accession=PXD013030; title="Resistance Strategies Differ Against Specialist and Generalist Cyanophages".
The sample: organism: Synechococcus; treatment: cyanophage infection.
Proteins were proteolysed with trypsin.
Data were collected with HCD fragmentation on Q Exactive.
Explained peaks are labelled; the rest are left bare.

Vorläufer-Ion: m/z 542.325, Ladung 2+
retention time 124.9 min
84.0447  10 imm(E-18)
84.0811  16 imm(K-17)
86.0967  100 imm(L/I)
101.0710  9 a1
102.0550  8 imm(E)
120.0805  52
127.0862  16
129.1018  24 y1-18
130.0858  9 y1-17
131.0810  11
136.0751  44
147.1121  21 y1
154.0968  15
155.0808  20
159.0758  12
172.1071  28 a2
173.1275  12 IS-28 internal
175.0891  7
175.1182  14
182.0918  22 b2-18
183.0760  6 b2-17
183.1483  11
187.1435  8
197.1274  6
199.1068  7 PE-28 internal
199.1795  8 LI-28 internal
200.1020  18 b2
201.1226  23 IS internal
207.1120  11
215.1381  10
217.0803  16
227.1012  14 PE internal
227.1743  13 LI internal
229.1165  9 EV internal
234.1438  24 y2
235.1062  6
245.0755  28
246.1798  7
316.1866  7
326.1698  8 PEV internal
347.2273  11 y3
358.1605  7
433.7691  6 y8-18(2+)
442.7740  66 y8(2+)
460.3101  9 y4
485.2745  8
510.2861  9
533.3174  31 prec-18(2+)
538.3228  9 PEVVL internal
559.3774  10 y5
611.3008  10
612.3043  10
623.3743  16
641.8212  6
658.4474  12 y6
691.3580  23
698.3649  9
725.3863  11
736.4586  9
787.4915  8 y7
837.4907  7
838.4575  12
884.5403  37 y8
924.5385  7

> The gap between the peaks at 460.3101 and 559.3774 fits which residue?
With a residue mass of 99.0684, valine (V) matches the gap of 99.0673.

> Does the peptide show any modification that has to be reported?
No modification to report.

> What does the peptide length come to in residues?
The peptide has 10 residues.

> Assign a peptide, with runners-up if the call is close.
1. QAPEVVLISK (0.99)

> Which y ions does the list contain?
y1, y2, y3, y4, y5, y6, y7 and y8.

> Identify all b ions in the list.
b2.